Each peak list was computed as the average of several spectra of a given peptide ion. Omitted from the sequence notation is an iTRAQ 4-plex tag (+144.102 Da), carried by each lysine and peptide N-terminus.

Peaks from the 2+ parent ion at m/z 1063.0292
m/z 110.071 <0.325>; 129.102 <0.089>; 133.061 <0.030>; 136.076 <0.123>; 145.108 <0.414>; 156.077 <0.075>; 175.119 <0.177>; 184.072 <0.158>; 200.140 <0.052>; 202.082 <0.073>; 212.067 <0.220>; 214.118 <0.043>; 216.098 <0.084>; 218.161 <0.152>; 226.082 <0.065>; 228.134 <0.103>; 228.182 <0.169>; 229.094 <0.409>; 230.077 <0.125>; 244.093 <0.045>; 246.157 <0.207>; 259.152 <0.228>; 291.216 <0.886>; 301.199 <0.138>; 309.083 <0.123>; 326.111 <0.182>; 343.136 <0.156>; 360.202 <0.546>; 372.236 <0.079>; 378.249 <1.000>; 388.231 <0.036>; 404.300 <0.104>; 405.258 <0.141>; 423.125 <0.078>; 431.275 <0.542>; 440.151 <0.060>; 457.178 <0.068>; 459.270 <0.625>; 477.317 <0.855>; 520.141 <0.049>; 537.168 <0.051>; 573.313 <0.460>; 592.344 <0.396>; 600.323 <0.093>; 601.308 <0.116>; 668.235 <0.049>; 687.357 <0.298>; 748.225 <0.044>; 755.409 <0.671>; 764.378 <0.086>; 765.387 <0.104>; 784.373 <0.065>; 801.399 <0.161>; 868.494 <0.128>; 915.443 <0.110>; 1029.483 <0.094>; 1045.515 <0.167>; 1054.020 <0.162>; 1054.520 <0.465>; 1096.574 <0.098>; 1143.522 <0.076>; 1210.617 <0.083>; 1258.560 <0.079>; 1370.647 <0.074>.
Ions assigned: immonium Y (136.076) | whole tag (145.108) | int NI-CO (200.140) | int NV (214.118) | a1 (218.161) | int NI (228.134) | int NN (229.094) | b1 (246.157) | y1 (291.216) | int NNN (343.136) | b2 (360.202) | y2 (378.249) | a3 (431.275) | int NNNN (457.178) | b3 (459.270) | y3 (477.317) | b4 (573.313) | y4 (592.344) | b5 (687.357) | y5 (755.409) | b6-NH3 (784.373) | b6 (801.399) | y6 (868.494) | b7 (915.443) | b8 (1029.483) | prec-H2O++ (1054.020) | prec-NH3++ (1054.520) | y8 (1096.574) | b9 (1143.522) | y9 (1210.617) | b11 (1370.647)
Peptide matches:
1. TNVNNNNNNNIYDVSK	confident
PTMs: only the fixed ones; Calculated monoisotopic mass: 2124.0439 Da; Bonds covered: 15 of 15; Source protein: Guanylate cyclase alpha (GCalpha, Q8IHY1); Position in protein: 3559-3574; Residues the ladder does not order: none

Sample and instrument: Material from Plasmodium falciparum was analysed. The spectra were recorded with HCD fragmentation.